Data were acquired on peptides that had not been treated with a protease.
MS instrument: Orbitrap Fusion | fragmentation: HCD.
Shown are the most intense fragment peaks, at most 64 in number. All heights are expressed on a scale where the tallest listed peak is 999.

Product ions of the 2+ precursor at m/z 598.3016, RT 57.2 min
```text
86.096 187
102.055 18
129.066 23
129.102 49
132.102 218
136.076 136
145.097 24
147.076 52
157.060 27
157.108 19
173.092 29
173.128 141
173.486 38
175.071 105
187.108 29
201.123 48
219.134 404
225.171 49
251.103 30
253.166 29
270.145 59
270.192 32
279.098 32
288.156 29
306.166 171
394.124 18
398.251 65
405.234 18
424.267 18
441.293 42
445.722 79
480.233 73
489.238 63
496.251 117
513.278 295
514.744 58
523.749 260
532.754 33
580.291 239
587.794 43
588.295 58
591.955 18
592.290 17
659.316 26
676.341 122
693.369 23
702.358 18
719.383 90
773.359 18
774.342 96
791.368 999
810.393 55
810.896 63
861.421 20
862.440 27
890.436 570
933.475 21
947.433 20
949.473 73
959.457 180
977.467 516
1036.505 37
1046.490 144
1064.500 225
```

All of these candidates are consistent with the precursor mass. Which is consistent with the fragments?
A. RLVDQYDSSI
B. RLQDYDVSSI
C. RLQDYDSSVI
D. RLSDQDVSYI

Answer: B
Matches among the b and y ions: 10 for A, 15 for B, 9 for C and 4 for D.

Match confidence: 99%
Peak identities: b6 791.368; b7 890.436; b8 977.467; y2 219.134; b4 513.278; b9-H2O++ 523.749; b9 1064.500; y1 132.102; imm. L/I 86.096; b8-H2O 959.457; y3 306.166; b9-H2O 1046.490; imm. Y 136.076; b5 676.341; b4-NH3 496.251; int(SS) 175.071; b6-NH3 774.342; b7++ 445.722; a8 949.473; b8-H2O++ 480.233; b3 398.251; b8++ 489.238; int(SS-CO) 147.076; y2-H2O 201.123; a9 1036.505; b9++ 532.754; b2 270.192; int(DY) 279.098; int(DY-CO) 251.103; int(VS) 187.108; b2-NH3 253.166; y3-H2O 288.156; int(SS-H2O) 157.060; a7 862.440; b5-NH3 659.316; int(DYD) 394.124; b6-H2O 773.359; y4 405.234